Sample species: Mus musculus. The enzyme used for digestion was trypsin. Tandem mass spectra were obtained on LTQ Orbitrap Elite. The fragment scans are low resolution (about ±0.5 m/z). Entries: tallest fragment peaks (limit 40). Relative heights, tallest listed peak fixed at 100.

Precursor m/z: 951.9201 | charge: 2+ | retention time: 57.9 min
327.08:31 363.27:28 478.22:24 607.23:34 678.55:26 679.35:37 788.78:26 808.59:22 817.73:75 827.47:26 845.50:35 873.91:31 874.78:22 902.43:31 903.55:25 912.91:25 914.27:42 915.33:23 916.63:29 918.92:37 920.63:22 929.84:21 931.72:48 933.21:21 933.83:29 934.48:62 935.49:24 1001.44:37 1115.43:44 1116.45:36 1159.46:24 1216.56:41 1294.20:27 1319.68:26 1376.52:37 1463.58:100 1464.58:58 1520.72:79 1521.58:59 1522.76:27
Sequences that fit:
- VGLIGSC[Carbamidomethyl]TNSSYE[Carbamidomethyl]DMGR (tentative, 55%)
- VGLIGSC[Carbamidomethyl]TNSSYED[Carbamidomethyl]MGR (doubtful, 5%)
- something else (tentative, 40%)
The peaks do not settle the modification site.
Neutral mass: 1901.826 Da
Annotation for the first candidate: 363.27 y3; 478.22 y4; 808.59 y14-H2O++; 817.73 y14++; 827.47 y6; 873.91 y15++; 902.43 b9; 914.27 y7; 915.33 y7 M+1; 1001.44 y8; 1115.43 y9; 1116.45 y9 M+1; 1216.56 y10; 1376.52 y11; 1463.58 y12; 1464.58 y12 M+1; 1520.72 y13; 1521.58 y13 M+1